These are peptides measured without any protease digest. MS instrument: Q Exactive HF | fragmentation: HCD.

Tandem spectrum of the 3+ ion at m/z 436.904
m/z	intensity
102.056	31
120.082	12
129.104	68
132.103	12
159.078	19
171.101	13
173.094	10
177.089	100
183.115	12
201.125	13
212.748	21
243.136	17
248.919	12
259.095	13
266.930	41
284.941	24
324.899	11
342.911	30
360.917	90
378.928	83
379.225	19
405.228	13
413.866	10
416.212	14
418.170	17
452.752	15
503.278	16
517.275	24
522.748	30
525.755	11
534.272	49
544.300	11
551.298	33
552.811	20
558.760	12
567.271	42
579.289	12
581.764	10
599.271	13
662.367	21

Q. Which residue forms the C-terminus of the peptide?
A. Alanine [A].

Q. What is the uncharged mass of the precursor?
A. The value is 1307.690 Da, the product of (m/z − 1.00728) and 3.

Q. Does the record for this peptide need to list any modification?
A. None to report.

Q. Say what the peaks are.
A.
102.056 E immonium
120.082 F immonium
159.078 y2-H2O
177.089 y2
379.225 b6-H2O^2
405.228 b3
452.752 b7^2
517.275 b8^2
534.272 b4
662.367 b5

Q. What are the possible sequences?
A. RTFEKIEEVSA
Confidence: 99%

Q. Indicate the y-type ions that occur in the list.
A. y2.

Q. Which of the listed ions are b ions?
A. b3, b4, b5, b7 and b8.

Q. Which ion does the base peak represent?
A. The ion at m/z 177.089 is y2, corresponding to the last 2 residues (SA), charge 1+.